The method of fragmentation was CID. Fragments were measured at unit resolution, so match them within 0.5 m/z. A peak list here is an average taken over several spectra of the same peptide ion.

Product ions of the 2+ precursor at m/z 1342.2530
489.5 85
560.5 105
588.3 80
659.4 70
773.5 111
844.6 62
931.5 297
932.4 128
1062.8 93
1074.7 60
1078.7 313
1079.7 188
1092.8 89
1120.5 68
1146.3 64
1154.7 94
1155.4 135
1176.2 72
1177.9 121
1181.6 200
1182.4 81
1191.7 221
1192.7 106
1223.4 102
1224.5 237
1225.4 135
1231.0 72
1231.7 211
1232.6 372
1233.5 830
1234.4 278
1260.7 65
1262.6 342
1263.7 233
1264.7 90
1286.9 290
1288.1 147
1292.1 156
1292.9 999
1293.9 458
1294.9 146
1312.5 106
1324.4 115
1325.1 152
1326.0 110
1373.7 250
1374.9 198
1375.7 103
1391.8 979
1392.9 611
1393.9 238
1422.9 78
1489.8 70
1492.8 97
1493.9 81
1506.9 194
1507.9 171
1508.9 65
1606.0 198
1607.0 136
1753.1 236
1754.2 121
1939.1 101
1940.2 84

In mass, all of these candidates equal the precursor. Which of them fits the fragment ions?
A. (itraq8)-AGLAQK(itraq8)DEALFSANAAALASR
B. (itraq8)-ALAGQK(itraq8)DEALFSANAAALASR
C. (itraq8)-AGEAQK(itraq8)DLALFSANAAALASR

(itraq8)-ALAGQK(itraq8)DEALFSANAAALASR, listed as B.

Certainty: almost certain
Ion assignments: 489.5 (b2), 560.5 (b3), 588.3 (y6), 659.4 (y7), 773.5 (y8), 844.6 (y9), 931.5 (y10), 932.4 (y10 M+1), 1062.8 (y18^2), 1078.7 (y11), 1079.7 (y11 M+1), 1154.7 (y20^2), 1176.2 (b18^2), 1177.9 (b6), 1191.7 (y12), 1192.7 (y12 M+1), 1262.6 (y13), 1263.7 (y13 M+1), 1292.9 (b7), 1293.9 (b7 M+1), 1391.8 (y14), 1392.9 (y14 M+1), 1489.8 (y15-NH3), 1492.8 (b9), 1493.9 (b9 M+1), 1506.9 (y15), 1507.9 (y15 M+1), 1606.0 (b10), 1607.0 (b10 M+1), 1753.1 (b11), 1754.2 (b11 M+1), 1939.1 (y16), 1940.2 (y16 M+1)